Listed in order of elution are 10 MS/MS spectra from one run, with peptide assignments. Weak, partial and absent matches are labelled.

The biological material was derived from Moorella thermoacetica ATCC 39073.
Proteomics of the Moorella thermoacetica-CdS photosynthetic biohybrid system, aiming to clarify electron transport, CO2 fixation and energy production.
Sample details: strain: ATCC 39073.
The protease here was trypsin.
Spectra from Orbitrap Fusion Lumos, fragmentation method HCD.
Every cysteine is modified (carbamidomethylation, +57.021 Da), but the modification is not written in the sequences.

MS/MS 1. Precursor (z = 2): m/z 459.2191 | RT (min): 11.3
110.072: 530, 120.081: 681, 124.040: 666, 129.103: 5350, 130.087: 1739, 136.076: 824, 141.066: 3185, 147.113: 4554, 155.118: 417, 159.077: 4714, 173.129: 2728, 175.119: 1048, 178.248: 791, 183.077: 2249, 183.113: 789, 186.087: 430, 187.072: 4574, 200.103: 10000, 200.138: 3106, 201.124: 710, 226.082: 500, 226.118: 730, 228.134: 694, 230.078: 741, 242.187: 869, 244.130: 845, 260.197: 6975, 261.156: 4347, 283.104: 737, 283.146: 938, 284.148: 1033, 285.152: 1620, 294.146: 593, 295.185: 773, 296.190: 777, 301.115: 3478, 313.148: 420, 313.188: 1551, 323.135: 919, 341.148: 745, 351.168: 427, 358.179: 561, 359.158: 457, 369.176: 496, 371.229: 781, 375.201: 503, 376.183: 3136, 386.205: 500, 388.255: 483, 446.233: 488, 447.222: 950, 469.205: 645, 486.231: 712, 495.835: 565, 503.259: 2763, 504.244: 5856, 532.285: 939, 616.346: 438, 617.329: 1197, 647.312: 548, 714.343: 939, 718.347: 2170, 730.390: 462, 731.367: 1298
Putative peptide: GENIGAN(+0.98)NK (prob. 90%); alternatively GENIGANN(+0.98)K (prob. 5%)
Calculated mass: 916.4250 Da; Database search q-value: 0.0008; Order taken from the database: G1-E2
Fragment annotation (top candidate): 129.103 y1-H2O, 130.087 y1-NH3, 147.113 y1, 159.077 a2, 187.072 b2, 244.130 y2-NH3, 261.156 y2, 283.104 b3-H2O, 301.115 b3, 359.158 y3-NH3, 376.183 y3, 447.222 y4, 504.244 y5, 617.329 y6, 714.343 y7-NH3, 731.367 y7

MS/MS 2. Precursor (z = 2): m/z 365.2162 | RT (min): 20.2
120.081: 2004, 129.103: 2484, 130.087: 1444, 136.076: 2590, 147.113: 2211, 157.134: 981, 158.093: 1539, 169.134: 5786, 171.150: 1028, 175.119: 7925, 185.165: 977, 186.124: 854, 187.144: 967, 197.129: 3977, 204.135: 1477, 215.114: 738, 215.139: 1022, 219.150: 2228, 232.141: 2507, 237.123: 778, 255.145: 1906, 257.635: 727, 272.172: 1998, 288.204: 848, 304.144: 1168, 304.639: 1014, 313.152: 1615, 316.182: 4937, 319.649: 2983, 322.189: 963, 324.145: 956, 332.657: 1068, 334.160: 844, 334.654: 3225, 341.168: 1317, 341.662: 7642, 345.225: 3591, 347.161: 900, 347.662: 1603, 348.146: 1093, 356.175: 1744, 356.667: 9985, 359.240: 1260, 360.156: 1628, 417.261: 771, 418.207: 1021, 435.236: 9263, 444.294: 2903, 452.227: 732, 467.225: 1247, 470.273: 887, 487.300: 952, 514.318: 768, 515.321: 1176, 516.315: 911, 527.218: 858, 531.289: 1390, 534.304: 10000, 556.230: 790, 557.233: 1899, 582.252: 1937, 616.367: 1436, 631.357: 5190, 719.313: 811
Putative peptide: EGVVIGR (prob. 70%)
Fragment annotation: 158.093 y1-NH3, 175.119 y1, 215.114 y2-NH3, 232.141 y2, 345.225 y3, 444.294 y4

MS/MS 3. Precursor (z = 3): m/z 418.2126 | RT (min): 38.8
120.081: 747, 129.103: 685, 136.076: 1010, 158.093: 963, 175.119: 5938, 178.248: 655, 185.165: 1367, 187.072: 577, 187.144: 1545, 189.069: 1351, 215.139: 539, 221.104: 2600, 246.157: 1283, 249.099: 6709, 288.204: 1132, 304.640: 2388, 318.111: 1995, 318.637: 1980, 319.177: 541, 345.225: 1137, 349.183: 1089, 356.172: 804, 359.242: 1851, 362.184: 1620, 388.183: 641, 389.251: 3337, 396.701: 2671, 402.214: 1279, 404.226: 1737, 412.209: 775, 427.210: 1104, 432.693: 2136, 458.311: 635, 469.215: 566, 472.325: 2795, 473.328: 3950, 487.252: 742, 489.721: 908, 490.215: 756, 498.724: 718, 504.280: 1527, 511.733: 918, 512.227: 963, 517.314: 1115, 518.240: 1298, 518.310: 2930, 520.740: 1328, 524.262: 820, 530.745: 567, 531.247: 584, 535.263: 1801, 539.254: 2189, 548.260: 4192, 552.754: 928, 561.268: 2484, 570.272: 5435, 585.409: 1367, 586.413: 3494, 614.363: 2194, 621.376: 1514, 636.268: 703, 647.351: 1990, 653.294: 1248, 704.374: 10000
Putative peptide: IVQQEIDTIR, carrying a calcium ion in place of two protons (+37.947 Da) at an undetermined site (prob. 90%)
Fragment annotation: 158.093 y1-NH3, 175.119 y1, 185.165 a2, 288.204 y2, 389.251 y3, 412.209 p-H2O^3, 487.252 y4-NH3, 504.280 y4, 511.733 y8-H2O^2, 512.227 y8-NH3^2, 520.740 y8^2, 561.268 y9-H2O^2, 570.272 y9^2, 636.268 b5

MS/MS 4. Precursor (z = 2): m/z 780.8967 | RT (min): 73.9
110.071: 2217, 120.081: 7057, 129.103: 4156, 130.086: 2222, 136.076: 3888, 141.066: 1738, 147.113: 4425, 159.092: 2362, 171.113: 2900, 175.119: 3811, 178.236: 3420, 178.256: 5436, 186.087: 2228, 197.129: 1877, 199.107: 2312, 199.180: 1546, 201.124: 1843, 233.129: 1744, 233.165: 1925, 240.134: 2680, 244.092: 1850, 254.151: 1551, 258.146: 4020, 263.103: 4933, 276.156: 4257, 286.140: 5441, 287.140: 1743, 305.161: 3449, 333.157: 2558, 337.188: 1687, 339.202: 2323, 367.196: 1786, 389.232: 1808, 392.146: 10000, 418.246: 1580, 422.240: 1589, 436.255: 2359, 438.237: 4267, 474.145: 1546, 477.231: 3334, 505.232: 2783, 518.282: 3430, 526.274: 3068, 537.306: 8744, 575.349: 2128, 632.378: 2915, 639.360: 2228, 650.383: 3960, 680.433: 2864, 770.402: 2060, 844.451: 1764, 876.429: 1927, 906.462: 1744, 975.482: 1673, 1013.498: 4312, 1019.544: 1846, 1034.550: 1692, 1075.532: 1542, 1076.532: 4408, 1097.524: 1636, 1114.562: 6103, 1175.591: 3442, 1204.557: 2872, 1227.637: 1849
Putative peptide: GGAFLTGWMLHNQK selected as M+1 (prob. 99%)
Calculated mass: 1558.7715 Da; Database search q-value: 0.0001; Order taken from the database: G1-A3, G7-W8, H11-Q13
Fragment annotation: 110.071 Imm-H, 120.081 Imm-F, 129.103 y1-H2O, 130.086 y1-NH3, 147.113 y1, 159.092 Imm-W, 186.087 b3, 258.146 y2-NH3, 305.161 a4, 333.157 b4, 526.274 y4, 639.360 y5, 770.402 y6, 1013.498 y8, 1097.524 y9-NH3, 1114.562 y9, 1227.637 y10

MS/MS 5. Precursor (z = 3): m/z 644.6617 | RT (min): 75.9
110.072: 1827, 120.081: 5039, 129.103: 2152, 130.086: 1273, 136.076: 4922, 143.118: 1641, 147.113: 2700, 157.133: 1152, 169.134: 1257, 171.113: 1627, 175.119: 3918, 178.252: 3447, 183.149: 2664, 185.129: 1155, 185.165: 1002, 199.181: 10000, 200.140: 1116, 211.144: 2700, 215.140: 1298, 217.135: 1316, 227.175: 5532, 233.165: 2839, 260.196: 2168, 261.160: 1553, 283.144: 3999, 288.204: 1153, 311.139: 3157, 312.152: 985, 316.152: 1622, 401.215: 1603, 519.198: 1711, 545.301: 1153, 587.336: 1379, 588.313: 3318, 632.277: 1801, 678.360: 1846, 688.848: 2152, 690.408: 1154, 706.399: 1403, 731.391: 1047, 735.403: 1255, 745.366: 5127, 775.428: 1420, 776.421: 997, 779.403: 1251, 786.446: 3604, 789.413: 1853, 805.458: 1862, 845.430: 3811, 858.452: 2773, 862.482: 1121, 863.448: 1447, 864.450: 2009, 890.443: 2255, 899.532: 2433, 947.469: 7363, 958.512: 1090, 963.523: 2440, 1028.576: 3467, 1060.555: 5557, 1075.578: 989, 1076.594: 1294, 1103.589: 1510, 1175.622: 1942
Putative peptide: YFLMGGSPTDNNAKLFR selected as M+1 (prob. 40%)
Fragment annotation: 120.081 Imm-F, 136.076 Imm-Y, 175.119 y1, 283.144 a2, 311.139 b2, 588.313 y10^2, 688.848 y13^2, 745.366 y14-H2O^2, 862.482 y7, 1060.555 y9-H2O, 1175.622 y10

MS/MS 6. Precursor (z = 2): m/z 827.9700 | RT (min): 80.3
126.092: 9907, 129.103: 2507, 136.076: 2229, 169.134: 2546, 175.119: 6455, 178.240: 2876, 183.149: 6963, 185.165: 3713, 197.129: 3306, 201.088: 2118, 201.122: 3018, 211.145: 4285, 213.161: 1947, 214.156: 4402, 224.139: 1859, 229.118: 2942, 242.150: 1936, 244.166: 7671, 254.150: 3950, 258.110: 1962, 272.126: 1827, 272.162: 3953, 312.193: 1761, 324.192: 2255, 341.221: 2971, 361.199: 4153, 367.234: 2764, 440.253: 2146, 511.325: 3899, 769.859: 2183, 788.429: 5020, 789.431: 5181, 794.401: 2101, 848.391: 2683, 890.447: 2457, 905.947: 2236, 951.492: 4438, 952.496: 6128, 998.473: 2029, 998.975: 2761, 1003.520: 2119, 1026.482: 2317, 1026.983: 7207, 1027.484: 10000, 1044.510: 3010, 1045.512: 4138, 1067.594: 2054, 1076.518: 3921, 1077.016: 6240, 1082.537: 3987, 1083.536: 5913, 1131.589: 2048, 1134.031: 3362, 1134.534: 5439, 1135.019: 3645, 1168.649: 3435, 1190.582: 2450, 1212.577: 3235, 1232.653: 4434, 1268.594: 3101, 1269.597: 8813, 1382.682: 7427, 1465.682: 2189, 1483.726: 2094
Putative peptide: IVPITGAIM(+15.99)TMPGLPK (prob. 55%); alternatively IVPITGAIMTM(+15.99)PGLPK (prob. 35%)
Fragment annotation (top candidate): 129.103 y1-H2O, 185.165 a2, 213.161 b2, 244.166 y2, 511.325 y5, 890.447 y8, 1003.520 y9, 1067.594 y11-CH4SO, 1131.589 y11, 1232.653 y12

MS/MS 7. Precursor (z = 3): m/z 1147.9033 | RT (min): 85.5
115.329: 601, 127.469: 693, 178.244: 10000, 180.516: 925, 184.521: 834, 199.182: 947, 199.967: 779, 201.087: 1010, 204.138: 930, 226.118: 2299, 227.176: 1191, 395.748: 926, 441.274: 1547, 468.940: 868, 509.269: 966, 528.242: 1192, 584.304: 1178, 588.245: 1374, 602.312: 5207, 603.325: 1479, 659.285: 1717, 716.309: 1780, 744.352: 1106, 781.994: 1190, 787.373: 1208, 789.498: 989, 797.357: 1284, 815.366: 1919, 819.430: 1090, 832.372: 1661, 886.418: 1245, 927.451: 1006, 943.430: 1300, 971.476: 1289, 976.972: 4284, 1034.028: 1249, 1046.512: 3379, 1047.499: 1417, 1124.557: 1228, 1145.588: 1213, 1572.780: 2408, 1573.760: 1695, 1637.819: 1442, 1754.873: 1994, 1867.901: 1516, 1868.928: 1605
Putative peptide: EALEASGVTITHAEVEMVPQTTVTIDDPETAGK selected as M+2 (prob. 90%)
Calculated mass: 3438.6712 Da; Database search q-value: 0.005; Order taken from the database: E1-A2, L3-E16, M17-V18, P19-T22, T24-I25, P28-A31, G32-K33
Fragment annotation: 201.087 b2, 204.138 y2, 584.304 y6-H2O, 602.312 y6, 832.372 y8, 927.451 y9-H2O, 1046.512 y10, 1145.588 y11, 1572.780 y15, 1637.819 b16, 1867.901 b18

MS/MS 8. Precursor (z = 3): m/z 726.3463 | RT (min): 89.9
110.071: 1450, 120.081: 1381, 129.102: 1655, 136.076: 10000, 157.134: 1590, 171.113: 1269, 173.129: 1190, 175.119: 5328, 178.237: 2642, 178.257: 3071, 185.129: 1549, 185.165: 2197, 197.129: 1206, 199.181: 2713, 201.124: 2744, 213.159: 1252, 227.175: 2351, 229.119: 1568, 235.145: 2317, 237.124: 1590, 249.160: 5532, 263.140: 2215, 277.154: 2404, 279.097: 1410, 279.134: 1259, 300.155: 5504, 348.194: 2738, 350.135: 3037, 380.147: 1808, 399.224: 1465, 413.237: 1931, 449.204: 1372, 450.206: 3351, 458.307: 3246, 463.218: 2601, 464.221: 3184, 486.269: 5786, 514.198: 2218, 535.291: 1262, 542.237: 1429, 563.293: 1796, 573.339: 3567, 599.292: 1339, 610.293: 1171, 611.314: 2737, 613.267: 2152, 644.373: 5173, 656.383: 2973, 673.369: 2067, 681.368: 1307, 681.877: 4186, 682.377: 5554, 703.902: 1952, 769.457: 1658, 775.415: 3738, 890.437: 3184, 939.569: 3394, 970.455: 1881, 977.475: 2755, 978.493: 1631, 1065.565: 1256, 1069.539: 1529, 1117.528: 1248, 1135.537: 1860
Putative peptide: YLTYDLGGSAGTSDMADAIVR selected as M+1 (prob. 99%)
Calculated mass: 2175.0154 Da; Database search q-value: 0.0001; Order taken from the database: Y1-L2, T3-S9, G11-T12, A18-V20
Fragment annotation: 136.076 Imm-Y, 175.119 y1, 249.160 a2, 277.154 b2, 300.155 DAI internal, 380.147 TYD internal, 399.224 DAIV internal, 449.204 YDLG internal, 458.307 y4, 573.339 y5, 644.373 y6, 775.415 y7, 890.437 y8, 970.455 b9, 977.475 y9, 1117.528 y11-H2O, 1135.537 y11

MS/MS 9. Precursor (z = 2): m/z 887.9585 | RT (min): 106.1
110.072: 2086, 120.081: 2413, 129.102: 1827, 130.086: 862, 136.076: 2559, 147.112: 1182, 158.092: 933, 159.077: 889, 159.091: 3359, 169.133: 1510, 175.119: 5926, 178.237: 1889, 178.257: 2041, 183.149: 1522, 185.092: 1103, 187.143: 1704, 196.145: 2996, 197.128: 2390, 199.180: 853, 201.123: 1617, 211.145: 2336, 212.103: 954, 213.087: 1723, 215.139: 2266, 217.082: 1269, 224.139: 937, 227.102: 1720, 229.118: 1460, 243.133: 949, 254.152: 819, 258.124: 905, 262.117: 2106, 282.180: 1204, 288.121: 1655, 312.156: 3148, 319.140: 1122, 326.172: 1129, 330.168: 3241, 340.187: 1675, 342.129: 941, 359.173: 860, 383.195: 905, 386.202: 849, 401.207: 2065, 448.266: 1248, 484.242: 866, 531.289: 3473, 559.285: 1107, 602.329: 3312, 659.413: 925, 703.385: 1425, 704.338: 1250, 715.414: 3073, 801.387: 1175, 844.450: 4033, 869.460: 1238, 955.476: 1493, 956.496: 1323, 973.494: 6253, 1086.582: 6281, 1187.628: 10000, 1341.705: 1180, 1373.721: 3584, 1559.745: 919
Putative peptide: LTDAWTLEEIAGAIDR selected as M+1 (prob. 99%)
Calculated mass: 1772.8945 Da; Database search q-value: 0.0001; Order taken from the database: L1-T2, G12-D15
Fragment annotation: 158.092 y1-NH3, 159.091 Imm-W, 175.119 y1, 187.143 a2, 197.128 b2-H2O, 201.123 ID-CO internal, 215.139 b2, 217.082 TD internal, 229.118 ID internal, 243.133 LE internal, 258.124 AW internal, 288.121 TDA internal, 312.156 b3-H2O, 330.168 b3, 359.173 AWT internal, 383.195 b4-H2O, 386.202 y3-NH3, 401.207 b4, 531.289 y5, 602.329 y6, 715.414 y7, 844.450 y8, 955.476 y9-H2O, 973.494 y9, 1086.582 y10, 1187.628 y11, 1373.721 y12

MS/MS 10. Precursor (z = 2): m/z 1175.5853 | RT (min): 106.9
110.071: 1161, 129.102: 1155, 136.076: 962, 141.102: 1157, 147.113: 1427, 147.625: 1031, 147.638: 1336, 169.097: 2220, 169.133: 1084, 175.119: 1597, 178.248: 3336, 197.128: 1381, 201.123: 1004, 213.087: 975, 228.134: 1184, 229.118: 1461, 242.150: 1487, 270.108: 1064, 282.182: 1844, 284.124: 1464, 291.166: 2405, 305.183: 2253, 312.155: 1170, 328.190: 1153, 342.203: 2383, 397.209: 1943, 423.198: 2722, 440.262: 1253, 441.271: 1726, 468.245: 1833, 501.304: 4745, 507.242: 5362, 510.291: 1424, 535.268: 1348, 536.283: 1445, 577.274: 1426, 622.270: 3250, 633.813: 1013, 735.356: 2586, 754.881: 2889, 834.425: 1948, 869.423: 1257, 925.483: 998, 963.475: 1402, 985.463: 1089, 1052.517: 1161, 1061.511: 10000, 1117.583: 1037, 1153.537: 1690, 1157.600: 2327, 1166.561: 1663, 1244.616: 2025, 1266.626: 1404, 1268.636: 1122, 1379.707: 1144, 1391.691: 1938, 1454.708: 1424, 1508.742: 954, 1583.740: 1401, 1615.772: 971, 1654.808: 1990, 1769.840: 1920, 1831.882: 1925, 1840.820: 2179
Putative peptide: LAGLYPAGVICEIMNPDGTMAR selected as M+1 (prob. 40%)
Fragment annotation: 136.076 Imm-Y, 175.119 y1, 242.150 b3, 535.268 y5, 1166.561 p-NH3^2, 1244.616 b12, 1831.882 y17